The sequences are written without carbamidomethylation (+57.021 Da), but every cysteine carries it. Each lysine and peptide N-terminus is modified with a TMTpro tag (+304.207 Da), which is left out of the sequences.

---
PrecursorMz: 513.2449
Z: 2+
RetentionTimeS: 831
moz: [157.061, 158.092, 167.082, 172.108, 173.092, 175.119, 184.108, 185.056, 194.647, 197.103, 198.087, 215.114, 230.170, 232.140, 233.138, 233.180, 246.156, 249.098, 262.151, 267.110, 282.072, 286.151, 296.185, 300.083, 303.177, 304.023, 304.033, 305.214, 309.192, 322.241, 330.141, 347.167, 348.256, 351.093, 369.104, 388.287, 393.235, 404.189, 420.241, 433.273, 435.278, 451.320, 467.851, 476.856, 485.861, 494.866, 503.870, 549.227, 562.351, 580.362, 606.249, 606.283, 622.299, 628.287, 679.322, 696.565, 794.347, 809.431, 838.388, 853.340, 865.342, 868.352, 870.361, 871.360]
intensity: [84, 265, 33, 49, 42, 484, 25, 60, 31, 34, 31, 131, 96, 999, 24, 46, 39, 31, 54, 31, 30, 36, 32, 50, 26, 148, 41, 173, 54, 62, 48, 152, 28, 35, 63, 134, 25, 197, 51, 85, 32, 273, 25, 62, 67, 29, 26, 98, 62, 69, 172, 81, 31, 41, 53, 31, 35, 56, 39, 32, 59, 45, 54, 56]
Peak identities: 175.12 is y1; 232.14 is y2; 347.17 is y3; 404.19 is y4; 606.25 is y6; 420.24 is b1; 622.30 is b3; 679.32 is b4; 794.35 is b5; 158.09 is y1-NH3; 215.11 is y2-NH3; 330.14 is y3-NH3; 305.21 is intact tag
Match: DSDGDGR
Probability correct: 0.95
Calculated monoisotopic mass: 1024.4746 Da; Bond coverage: 5 of 6; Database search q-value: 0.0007; Neutral mass: 1024.475 Da; Residues whose order the peaks leave open: S2-D3

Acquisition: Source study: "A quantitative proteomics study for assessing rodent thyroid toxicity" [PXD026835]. The sample was taken from Rattus norvegicus. Experimental condition: strain: Wistar (RjHan:WI), male; material: liver; fraction: 2. Protease for the digest: trypsin. Instrument: Q Exactive HF, HCD.